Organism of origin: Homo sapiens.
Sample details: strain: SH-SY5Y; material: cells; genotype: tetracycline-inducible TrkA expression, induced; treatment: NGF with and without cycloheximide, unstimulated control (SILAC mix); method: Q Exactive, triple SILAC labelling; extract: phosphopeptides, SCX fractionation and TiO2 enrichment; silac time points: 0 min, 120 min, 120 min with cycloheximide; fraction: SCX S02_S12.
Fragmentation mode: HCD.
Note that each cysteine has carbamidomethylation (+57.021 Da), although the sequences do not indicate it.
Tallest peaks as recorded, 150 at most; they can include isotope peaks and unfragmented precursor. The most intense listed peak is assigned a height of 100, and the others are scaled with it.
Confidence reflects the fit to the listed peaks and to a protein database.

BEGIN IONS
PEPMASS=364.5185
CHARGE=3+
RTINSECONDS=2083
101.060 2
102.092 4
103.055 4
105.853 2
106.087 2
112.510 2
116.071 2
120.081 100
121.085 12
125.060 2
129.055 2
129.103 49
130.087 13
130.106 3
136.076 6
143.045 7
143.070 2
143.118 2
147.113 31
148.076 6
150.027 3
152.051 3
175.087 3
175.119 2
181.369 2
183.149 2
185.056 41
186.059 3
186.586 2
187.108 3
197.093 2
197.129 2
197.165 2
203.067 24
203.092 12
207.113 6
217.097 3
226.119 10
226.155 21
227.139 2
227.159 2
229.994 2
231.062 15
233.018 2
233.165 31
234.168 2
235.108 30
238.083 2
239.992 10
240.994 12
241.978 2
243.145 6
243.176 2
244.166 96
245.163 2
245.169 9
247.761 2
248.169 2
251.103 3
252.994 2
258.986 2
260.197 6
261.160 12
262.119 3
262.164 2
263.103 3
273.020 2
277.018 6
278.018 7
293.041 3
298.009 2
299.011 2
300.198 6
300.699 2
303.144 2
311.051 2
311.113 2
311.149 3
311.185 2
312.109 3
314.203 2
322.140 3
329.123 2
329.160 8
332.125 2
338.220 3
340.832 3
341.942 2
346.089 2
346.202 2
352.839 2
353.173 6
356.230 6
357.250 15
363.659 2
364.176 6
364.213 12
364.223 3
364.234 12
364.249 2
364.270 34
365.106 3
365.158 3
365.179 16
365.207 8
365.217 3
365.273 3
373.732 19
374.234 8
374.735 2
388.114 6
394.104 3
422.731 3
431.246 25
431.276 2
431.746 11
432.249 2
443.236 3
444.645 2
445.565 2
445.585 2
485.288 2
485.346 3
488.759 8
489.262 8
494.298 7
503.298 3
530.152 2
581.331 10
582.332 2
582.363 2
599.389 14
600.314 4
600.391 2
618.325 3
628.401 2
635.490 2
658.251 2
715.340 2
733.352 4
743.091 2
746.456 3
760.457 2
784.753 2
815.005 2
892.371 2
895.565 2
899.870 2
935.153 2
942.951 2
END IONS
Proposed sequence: DDDFNKLPK
Certainty: 0.99
Mods: none; Formula: C48H74N12O17; Monoisotopic mass: 1090.5295 Da; Precursor error: +3.8 ppm; Cleavages seen: 8 of 8; Neutral mass: 1090.534 Da
Explained peaks:
- 120.081: Imm-F
- 121.085: Imm-F+i
- 129.103: y1-H2O
- 130.087: y1-NH3
- 130.106: y1-H2O+i
- 147.113: y1
- 203.067: a2
- 226.155: y2-H2O
- 227.139: y2-NH3
- 227.159: y2-H2O+i
- 231.062: b2
- 235.108: internal-DF-CO
- 243.145: internal-NK
- 243.176: y4^2
- 244.166: y2
- 245.169: y2+i
- 262.119: internal-FN
- 263.103: internal-DF
- 300.198: y5^2
- 300.699: y5^2+i
- 346.089: b3
- 356.230: internal-NKL
- 357.250: y3
- 373.732: y6^2
- 374.234: y6^2+i
- 374.735: y6^2+2i
- 422.731: y7-NH3^2
- 431.246: y7^2
- 431.746: y7^2+i
- 432.249: y7^2+2i
- 485.346: y4
- 488.759: y8^2
- 489.262: y8^2+i
- 503.298: internal-FNKL
- 582.363: y5-NH3
- 599.389: y5
- 600.391: y5+i
- 746.456: y6